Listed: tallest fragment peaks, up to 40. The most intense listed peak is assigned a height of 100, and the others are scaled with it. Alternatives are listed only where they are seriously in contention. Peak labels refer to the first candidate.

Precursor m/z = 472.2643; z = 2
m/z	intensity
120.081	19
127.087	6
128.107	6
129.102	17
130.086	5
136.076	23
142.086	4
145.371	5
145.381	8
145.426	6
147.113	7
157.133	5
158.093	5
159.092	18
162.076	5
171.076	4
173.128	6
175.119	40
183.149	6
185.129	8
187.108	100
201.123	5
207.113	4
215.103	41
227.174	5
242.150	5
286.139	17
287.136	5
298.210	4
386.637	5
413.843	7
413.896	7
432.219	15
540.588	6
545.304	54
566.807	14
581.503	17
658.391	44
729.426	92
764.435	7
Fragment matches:
- y1 +R, 175.119
- y3 +QE, 432.219
- y4 +L, 545.304
- y5 +I, 658.391
- y6 +A, 729.426
- b2 +DV, 215.103
- b3 +A, 286.139
- y1-17, 158.093
- y2-17, 287.136
- a2, 187.108
- internal AI-28, 157.133
- internal AI, 185.129
- internal IL, 227.174
- internal LQ, 242.150
Top candidate: DVAILQER
Certainty: 50%
Alternative assignments: DVALLQER (50%)
I/L variants: identical fragment masses.
Precursor neutral mass: 942.514 Da

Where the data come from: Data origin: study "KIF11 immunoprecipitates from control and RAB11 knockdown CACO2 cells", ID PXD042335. Sample species: Homo sapiens. Sample conditions: strain: Caco2; material: cell lysate immunoprecipitate; genotype: RAB11 knockdown; treatment: anti-KIF11 immunoprecipitation. Protease: trypsin. The spectra come from Q Exactive HF, and fragmentation was by HCD.